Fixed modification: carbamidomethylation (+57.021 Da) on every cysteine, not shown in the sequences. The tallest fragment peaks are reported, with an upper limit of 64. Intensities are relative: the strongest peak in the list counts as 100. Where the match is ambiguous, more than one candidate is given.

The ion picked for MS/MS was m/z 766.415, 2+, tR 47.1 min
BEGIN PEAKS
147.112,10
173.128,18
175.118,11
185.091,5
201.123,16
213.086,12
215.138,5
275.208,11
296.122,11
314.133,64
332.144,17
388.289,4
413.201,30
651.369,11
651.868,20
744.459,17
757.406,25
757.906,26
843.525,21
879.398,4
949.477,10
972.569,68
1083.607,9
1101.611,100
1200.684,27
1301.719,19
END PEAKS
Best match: ETTVEEVNEILKK - 99%
PTMs: none
Matched intensity: 88%
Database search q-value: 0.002
Order taken from the database: E1-T2, N8-I10
Assignments: y1 147.112, y2 275.208, y3 388.289, y6 744.459, y7 843.525, y8 972.569, y9 1101.611, y10 1200.684, y11 1301.719, y11++ 651.369, b3 332.144, y9-H2O 1083.607, b2-H2O 213.086, b3-H2O 314.133, b4-H2O 413.201, precursor-H2O++ 757.406, precursor-NH3++ 757.906, TV-CO internal 173.128, TV internal 201.123

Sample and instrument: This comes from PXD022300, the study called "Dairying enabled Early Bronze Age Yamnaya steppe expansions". Sample conditions: organism: Homo sapiens; material: dental calculus (ancient). The digest was prepared with trypsin. What were the spectra measured on? Q Exactive HF.